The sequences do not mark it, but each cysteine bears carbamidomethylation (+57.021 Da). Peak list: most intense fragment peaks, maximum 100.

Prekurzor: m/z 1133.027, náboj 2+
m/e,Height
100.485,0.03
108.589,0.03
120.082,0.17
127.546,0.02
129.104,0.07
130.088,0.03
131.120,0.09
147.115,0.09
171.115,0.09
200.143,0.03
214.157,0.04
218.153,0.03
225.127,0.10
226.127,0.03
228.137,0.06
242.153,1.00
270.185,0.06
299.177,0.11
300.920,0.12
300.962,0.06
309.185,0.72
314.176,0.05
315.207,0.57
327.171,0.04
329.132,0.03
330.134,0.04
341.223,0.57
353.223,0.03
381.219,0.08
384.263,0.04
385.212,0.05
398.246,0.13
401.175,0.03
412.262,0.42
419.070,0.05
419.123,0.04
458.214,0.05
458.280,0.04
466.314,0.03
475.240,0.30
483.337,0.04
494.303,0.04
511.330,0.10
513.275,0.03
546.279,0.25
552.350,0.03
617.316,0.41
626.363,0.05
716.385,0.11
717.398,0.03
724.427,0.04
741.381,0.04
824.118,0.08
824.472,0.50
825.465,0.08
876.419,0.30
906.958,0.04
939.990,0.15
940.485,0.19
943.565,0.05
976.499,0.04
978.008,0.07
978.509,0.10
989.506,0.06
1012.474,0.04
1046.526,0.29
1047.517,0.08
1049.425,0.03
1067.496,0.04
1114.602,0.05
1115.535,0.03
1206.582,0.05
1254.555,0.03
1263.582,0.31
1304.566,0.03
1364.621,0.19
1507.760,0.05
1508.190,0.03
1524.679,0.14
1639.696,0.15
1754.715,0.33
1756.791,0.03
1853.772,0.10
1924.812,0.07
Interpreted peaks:
y(1)	147.115
y(2)	218.153
y(3)	315.207
y(4)	475.240
y(5)	546.279
y(6)	617.316
y(7)	716.385
y(8)	876.419
y(9)	989.506
y(10)	1046.526
y(12)	1263.582
y(13)	1364.621
y(15)	1639.696
y(16)	1754.715
y(18)	1924.812
b(2)	242.153
b(3)	341.223
b(4)	412.262
b(5)	511.330
b(6)	626.363
b(7)	741.381
y(1)-H2O	129.104
y(1)-NH3	130.088
y(2)-H2O	200.143
y(4)-NH3	458.214
b(2)-NH3	225.127
b(5)-NH3	494.303
a(2)	214.157
a(4)	384.263
a(5)	483.337
int VA	171.115
int QV	228.137
int VAV	270.185
int QVA	299.177
int ACP	329.132
int VDD	330.134
int VAVD	385.212
int QVAV	398.246
int AVDD	401.175
Top candidate: IQVAVDDCTGCGLCVAACPAK
Posterior probability: 0.99
Formula: C91H153N27O32S4
Monoisotopic mass: 2264.0058 Da
Neutral mass: 2264.039 Da
Order not fixed by the main ion series: I1-Q2, G10-C11

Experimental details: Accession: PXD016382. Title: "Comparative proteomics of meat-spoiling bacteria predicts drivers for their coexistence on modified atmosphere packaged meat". Conditions of this sample: material: bacterial cells; medium: meat simulation medium; time: exponential growth phase. The digest was prepared with trypsin. Measured on Q Exactive HF-X (HCD).